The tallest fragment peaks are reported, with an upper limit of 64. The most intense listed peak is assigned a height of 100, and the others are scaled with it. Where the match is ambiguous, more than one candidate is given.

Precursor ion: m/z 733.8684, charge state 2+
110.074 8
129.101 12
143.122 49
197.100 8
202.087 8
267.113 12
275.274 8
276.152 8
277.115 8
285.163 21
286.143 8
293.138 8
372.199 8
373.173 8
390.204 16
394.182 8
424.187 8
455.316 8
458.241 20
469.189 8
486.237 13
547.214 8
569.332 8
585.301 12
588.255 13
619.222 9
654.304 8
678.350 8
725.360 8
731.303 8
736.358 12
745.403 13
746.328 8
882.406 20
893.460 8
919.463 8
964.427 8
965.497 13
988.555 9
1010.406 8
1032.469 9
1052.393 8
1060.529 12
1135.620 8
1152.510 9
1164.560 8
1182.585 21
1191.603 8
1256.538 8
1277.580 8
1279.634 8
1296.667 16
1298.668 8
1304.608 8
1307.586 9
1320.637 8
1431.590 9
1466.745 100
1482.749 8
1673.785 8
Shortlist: {"(cam)-INSNVHNGAINEK": "fair, 70%", "something unlisted": "speculative, 30%"}
Fragment matches: immonium H = 110.074, y1-H2O = 129.101, y2 = 276.152, b2 = 285.163, y3-NH3 = 373.173, y3 = 390.204, a4 = 458.241, b4 = 486.237, b5 = 585.301, prec-NH3^2+ = 725.360, y7 = 745.403, b10-NH3 = 1060.529, y11-H2O = 1164.560, y11 = 1182.585, b11 = 1191.603, y12-NH3 = 1279.634, b12 = 1320.637, prec = 1466.745

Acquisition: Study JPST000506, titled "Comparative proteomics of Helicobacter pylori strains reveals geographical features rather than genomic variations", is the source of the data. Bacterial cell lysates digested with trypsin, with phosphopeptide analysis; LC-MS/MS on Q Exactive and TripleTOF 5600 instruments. Recorded for this sample: organism: Helicobacter pylori. Protein digestion was performed with trypsin.